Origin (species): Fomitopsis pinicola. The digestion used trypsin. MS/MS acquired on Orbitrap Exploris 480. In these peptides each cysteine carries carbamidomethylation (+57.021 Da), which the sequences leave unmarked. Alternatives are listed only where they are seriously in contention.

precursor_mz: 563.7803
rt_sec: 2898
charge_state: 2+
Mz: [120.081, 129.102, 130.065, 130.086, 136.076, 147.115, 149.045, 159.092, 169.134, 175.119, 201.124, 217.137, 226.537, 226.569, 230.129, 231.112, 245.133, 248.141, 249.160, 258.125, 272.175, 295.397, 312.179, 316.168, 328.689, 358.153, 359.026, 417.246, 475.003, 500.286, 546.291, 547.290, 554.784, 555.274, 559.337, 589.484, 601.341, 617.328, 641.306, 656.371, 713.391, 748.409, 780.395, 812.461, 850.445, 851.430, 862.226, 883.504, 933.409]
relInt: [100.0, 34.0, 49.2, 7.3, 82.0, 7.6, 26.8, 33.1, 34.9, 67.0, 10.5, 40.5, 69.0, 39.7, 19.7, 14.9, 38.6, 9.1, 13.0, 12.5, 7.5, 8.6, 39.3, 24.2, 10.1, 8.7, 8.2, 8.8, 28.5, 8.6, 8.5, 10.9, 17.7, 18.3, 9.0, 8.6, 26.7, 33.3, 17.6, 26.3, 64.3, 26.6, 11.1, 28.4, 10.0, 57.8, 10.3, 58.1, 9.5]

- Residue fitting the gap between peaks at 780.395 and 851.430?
  Difference 71.035, in line with alanine (A) (residue mass 71.037).

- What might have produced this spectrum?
  QFAYAELER
Match confidence: 99%

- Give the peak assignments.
  y1: 175.119
y3: 417.246
y4: 546.291
y5: 617.328
y6: 780.395
y7: 851.430
b2-H2O: 258.125
a2: 248.141
parent-H2O++: 554.784
parent-NH3++: 555.274
immonium F: 120.081
immonium Y: 136.076
Probable co-eluting peptide: LMAVGPVVEGR, charge 2, m/z 564.32; its peaks: b2 245.133, b3 316.168, y6 656.371, y8 812.461, y9 883.504